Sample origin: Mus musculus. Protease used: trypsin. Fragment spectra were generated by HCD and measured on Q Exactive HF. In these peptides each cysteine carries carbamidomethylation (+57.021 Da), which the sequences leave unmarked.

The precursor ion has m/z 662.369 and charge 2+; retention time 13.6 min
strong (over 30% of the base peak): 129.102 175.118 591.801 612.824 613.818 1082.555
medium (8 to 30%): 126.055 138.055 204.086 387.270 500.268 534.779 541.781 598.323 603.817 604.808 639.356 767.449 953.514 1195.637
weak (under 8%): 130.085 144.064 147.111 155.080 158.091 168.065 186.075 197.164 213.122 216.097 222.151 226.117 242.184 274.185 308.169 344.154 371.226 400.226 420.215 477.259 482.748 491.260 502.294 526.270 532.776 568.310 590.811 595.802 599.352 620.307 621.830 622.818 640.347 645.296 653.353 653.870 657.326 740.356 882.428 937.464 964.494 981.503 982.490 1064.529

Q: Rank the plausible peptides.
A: KIEGEKHDIVR 0.99

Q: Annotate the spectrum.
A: 175.118 (y1), 1082.555 (y9), 953.514 (y8), 639.356 (y5), 387.270 (y3), 541.781 (y9^2), 1195.637 (y10), 767.449 (y6), 598.323 (y10^2), 532.776 (y9-18^2), 502.294 (y4), 477.259 (y8^2), 937.464 (b8), 242.184 (b2), 158.091 (y1-17), 371.226 (b3), 274.185 (y2)

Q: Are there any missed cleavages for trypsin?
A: No cut occurred after K1 and K6, so the count is 2.

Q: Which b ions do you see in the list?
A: b2, b3 and b8.

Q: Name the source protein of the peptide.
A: Beta-catenin-like protein 1 (Ctnnbl1, Q9CWL8), residues 458 to 468.